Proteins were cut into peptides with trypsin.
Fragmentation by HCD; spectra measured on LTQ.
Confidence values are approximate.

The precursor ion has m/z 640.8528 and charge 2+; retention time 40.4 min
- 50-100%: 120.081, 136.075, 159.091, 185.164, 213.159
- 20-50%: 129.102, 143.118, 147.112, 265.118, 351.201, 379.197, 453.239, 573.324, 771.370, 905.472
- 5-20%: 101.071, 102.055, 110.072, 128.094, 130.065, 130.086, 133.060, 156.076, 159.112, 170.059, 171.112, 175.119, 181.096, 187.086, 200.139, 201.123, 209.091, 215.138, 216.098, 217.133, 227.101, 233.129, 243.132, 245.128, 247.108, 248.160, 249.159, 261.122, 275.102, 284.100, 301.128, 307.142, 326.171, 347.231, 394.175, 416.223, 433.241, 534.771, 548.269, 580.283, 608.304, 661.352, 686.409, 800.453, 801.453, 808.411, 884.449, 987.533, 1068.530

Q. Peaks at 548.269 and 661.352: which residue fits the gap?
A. The spacing of 113.083 matches leucine or isoleucine (L/I), whose residue mass is 113.084.

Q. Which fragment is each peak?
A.
y(1) +K 147.112
y(2) +T 248.160
y(4) +AN 433.241
y(5) +D 548.269
y(6) +I 661.352
y(7) +F 808.411
y(8) +P 905.472
y(8)++ 453.239
y(9) +Y 1068.530
y(9)++ 534.771
b(2) +VI 213.159
y(1)-H2O 129.102
y(1)-NH3 130.086
a(2) 185.164
imm F 120.081
imm Y 136.075

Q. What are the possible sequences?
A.
  VIYPFIDANTK - 0.90
Another precursor seems to contribute: EYWNLPEVTK/2 at m/z 639.82, with y(3) 347.231, y(5) 573.324, y(6) 686.409, y(7) 800.453